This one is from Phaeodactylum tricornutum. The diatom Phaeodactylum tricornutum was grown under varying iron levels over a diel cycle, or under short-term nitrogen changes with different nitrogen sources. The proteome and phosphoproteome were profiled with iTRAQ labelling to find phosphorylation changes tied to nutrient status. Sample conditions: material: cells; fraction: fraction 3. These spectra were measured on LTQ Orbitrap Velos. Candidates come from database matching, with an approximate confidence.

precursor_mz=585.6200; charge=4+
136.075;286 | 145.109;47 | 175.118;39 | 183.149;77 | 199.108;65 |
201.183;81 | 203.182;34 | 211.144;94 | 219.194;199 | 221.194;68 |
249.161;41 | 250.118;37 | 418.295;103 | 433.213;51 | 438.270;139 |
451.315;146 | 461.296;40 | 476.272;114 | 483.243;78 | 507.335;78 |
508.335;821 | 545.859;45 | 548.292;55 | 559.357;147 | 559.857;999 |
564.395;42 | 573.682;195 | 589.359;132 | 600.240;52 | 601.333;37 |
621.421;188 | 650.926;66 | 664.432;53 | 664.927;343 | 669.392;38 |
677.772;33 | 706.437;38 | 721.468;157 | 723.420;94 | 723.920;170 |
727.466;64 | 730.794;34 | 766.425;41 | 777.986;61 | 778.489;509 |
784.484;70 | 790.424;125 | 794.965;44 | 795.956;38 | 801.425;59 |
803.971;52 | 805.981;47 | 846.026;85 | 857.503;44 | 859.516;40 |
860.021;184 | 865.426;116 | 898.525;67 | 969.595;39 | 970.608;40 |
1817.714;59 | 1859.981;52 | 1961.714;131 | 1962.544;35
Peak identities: immonium Y 136.08; LP-28 internal 183.15; LP internal 211.14; PIIN internal 438.27; y1 451.32; b2 476.27; y2 508.34; b5^2 559.86; b3 589.36; PIINY internal 601.33; y3 621.42; b7^2 664.93; b8^2 721.47; b9^2 778.49; y4 784.48; b10^2 860.02; y5 898.53
Rank 1: (itraq8)-GNLPK(itraq8)PIINYIGK(itraq8) - very strong, 99%
Modifications: an iTRAQ 8-plex tag on the N-terminus, an iTRAQ 8-plex tag on K5 and an iTRAQ 8-plex tag on K13; Theoretical neutral mass: 2338.4505 Da